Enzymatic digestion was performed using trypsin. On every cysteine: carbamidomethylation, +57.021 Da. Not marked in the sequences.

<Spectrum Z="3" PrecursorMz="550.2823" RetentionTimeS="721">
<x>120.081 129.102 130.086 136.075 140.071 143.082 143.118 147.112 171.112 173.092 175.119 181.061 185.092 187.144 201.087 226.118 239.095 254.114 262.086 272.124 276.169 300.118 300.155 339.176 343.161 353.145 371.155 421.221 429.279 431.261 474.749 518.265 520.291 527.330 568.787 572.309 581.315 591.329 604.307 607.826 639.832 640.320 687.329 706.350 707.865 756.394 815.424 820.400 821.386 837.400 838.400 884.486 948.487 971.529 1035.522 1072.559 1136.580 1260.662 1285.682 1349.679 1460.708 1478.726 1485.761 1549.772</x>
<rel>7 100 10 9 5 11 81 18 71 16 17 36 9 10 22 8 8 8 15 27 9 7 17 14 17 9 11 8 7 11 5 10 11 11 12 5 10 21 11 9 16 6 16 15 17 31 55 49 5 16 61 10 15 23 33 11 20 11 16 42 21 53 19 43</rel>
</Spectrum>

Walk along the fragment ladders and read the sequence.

The neutral mass is 1647.825 Da for the 3+ precursor at m/z 550.2823.

y-ion series, C-terminus onward, starting at 19.018 (water plus a proton):
y1 175.119: +156.101 = R
y3 421.221: +246.102 = maybe M(+15.99) + V; order not shown
y4 520.291: +99.070 = V
y5 591.329: +71.038 = A
y6 706.350: +115.021 = D
y7 820.400: +114.050 = N
y8 948.487: +128.087 = K
y9 1035.522: +87.035 = S
y10 1136.580: +101.058 = T
y? 1349.679: +213.099 = maybe N + V; order not shown
y? 1478.726: +129.047 = E
y? 1549.772: +71.046 = A
Interval from the last y ion to the full peptide (MH+): 99.06 = V

Stepping through the b ions from the N-terminus, beginning from a proton (1.007):
b2 171.112: +170.105 = maybe A + V, or G + L/I; order not shown
b3 300.155: +129.043 = E

These singly charged ions give only part of the sequence: VAE[213.099]TSKNDAV[246.102]R.

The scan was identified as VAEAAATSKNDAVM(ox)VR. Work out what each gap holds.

- AAA: calculated 213.111, observed 213.099
- M(ox)V: calculated 246.104, observed 246.102
Peptide mass: 1647.825 Da (calculated).

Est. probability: 99%
Peak annotations: 143.118 a(2) | 171.112 b(2) | 1478.726 y(14) | 820.400 y(7) | 1549.772 y(15) | 1349.679 y(13) | 1035.522 y(9) | 756.394 y(7)-CH4SO | 272.124 int(AEA) | 971.529 y(9)-CH4SO | 201.087 int(AE) | 1460.708 y(14)-H2O | 591.329 y(5) | 1136.580 y(10) | 1485.761 y(15)-CH4SO | 343.161 int(AEAA) | 300.155 b(3) | 175.119 y(1) | 1285.682 y(13)-CH4SO | 173.092 int(AT) | 639.832 y(12) 2+ | 948.487 y(8) | 706.350 y(6) | 568.787 y(10) 2+ | 527.330 y(5)-CH4SO | 520.291 y(4) | 143.082 int(AA) | 604.307 y(11) 2+ | 518.265 y(9) 2+ | 607.826 y(12)-CH4SO 2+ | 421.221 y(3) | 254.114 int(AEA-H2O) | 572.309 y(11)-CH4SO 2+ | 474.749 y(8) 2+